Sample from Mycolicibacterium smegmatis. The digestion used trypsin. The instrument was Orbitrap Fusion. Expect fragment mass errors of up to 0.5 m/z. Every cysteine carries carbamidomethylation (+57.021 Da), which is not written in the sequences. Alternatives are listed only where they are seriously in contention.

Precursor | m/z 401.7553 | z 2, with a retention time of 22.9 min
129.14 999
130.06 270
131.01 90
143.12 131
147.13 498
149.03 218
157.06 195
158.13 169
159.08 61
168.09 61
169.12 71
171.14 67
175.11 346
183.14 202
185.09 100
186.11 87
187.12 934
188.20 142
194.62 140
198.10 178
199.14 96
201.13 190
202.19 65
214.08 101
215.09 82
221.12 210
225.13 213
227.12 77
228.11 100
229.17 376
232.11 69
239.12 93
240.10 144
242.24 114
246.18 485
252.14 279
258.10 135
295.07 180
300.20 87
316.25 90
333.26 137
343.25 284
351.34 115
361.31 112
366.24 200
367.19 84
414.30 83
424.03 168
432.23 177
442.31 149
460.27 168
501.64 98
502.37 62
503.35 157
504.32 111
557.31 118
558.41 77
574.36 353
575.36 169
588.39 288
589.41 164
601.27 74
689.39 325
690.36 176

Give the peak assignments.
y1 +K = 147.13 | y2 +V = 246.18 | y3 +D = 361.31 | y4 +V = 460.27 | y5 +K = 588.39 | b3 +TLK = 343.25 | b4 +V = 442.31 | b5 +D = 557.31 | y1-H2O = 129.14 | y2-H2O = 228.11 | a2 = 187.12

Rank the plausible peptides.
TLKVDVK
Certainty: firm

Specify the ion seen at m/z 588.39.
What appears at m/z 588.39 is y5, namely the last 5 residues (KVDVK), charge 1+.